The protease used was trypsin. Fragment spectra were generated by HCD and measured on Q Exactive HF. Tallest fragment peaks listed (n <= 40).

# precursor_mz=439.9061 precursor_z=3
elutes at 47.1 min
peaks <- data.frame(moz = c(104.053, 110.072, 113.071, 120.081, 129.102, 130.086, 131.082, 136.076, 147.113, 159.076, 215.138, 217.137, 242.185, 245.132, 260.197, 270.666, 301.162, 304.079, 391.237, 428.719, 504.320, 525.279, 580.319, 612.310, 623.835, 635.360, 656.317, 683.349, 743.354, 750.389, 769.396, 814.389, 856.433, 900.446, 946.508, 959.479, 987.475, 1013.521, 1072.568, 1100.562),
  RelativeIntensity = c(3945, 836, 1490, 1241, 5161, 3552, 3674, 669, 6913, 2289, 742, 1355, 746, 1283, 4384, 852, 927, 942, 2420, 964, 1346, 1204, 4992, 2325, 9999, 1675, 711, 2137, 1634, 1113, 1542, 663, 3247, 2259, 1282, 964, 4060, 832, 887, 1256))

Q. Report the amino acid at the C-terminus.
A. K (lysine).

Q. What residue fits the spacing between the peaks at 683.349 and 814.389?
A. For a gap of 131.040, the match is methionine (M), with residue mass 131.040.

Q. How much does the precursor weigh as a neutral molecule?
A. That works out to 1316.696 Da: (m/z − 1.00728) × 3.

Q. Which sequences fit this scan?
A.
#1 ASGRPVDMLMLK | 0.99

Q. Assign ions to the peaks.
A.
m/z 104.053: imm M
m/z 129.102: y1-18
m/z 130.086: y1-17
m/z 131.082: a2
m/z 147.113: y1
m/z 159.076: b2
m/z 217.137: internal ML-28
m/z 242.185: y2-18
m/z 245.132: internal ML
m/z 260.197: y2
m/z 301.162: internal SGR
m/z 391.237: y3
m/z 504.320: y4
m/z 580.319: y10(2+)
m/z 623.835: y11(2+)
m/z 635.360: y5
m/z 683.349: b7
m/z 750.389: y6
m/z 814.389: b8
m/z 946.508: y8

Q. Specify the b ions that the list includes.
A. b2, b7 and b8.

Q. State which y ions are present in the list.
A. y1, y2, y3, y4, y5, y6, y8, y10 and y11.

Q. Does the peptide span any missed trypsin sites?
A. None present.